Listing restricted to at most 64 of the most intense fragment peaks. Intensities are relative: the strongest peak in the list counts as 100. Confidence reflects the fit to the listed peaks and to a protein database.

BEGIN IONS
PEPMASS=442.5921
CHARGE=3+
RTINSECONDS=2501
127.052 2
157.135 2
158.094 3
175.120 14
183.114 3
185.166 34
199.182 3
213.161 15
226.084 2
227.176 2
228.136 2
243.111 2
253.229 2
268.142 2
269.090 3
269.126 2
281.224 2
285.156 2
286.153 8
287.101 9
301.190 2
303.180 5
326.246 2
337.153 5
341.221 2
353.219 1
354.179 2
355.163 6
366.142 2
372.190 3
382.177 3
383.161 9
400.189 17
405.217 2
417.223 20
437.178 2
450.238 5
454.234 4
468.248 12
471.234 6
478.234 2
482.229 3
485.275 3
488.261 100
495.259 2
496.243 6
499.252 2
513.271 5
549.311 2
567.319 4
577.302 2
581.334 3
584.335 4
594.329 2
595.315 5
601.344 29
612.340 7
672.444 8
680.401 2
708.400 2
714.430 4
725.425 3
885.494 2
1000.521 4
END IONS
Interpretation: LVLDGNLLANQR, 0.99
PTMs: none
Molecular formula: C57H100N18O18
Precursor mass error: +6.2 ppm
Explained intensity: 71%
Backbone bonds with an ion: 9 of 11
Source protein: Leucine-rich repeat transmembrane protein FLRT1 (FLRT1, Q9NZU1)
Species: Homo sapiens
Order not fixed by the main ion series: L1-V2, G5-N6
Peak annotations: y1-NH3 (158.094), y1 (175.120), a2 (185.166), int LL-CO (199.182), b2 (213.161), int LL (227.176), int NL (228.136), int NQ (243.111), int GNL (285.156), y2-NH3 (286.153), int DGN (287.101), y2 (303.180), b3 (326.246), int NLL (341.221), int LDGN (400.189), y3 (417.223), y4-NH3 (471.234), y4 (488.261), b6-H2O (594.329), b6-NH3 (595.315), y5 (601.344), b6 (612.340), b7-NH3 (708.400), y6 (714.430), b7 (725.425), y8 (885.494), y9 (1000.521)

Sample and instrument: Species sampled: Homo sapiens. Protease: trypsin. Fragmentation was carried out by HCD.